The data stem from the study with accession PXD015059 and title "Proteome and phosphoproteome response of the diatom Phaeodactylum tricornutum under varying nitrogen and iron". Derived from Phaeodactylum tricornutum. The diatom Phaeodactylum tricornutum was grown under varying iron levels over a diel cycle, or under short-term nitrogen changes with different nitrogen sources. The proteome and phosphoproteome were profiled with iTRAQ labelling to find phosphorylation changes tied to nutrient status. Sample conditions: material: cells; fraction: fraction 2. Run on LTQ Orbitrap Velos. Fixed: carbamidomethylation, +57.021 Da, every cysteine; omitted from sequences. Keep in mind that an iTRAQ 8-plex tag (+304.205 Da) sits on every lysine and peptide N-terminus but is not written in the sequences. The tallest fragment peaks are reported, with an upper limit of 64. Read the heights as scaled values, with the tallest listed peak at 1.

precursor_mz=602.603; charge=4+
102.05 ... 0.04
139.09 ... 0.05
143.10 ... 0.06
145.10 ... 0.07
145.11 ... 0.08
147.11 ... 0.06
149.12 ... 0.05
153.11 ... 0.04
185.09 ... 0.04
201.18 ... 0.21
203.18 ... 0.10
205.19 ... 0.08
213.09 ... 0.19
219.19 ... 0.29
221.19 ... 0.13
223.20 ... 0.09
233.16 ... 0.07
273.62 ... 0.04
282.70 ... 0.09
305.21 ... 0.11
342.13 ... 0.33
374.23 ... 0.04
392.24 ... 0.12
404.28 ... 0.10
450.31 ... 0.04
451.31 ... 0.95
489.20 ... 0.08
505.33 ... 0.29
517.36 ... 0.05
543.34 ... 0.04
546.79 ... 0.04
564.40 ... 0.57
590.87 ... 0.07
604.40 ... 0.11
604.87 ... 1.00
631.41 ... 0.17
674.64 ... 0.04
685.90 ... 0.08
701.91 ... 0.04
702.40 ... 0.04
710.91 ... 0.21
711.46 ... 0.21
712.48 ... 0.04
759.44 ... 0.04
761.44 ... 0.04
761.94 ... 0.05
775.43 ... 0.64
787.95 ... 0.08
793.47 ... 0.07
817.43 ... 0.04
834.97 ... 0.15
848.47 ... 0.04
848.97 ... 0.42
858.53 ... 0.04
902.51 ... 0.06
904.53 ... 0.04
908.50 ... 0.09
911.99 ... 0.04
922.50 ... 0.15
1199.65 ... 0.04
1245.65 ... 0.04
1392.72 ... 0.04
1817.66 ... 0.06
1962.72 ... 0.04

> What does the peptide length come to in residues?
It contains 13 residues.

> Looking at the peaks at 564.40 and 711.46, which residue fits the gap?
The residue matching the gap of 147.06 is phenylalanine (F), residue mass 147.07.

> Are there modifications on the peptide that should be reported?
No modifications to list.

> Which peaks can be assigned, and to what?
451.31 y1, 564.40 y2, 282.70 y2^2+, 711.46 y3, 858.53 y4, 1199.65 y7, 902.51 y10^2+, 392.24 b1, 505.33 b2, 604.40 b3, 604.87 b6^2+, 710.91 b8^2+, 775.43 b9^2+, 848.97 b10^2+, 922.50 b11^2+, 701.91 b8-H2O^2+, 702.40 b8-NH3^2+, 185.09 int(PD-CO), 213.09 int(PD), 342.13 int(PDE), 489.20 int(PDEF), 102.05 imm. E, 305.21 intact tag, 712.48 y3 isotope

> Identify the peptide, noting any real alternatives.
SLVGDKPDEFFLK
ID confidence: 99%
Not ruled out: -

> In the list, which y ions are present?
y1, y2, y3, y4, y7 and y10.

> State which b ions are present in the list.
b1, b2, b3, b6, b8, b9, b10 and b11.

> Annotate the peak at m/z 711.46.
Peak at m/z 711.46, assigned y3: the last 3 residues (FLK), charge 1+.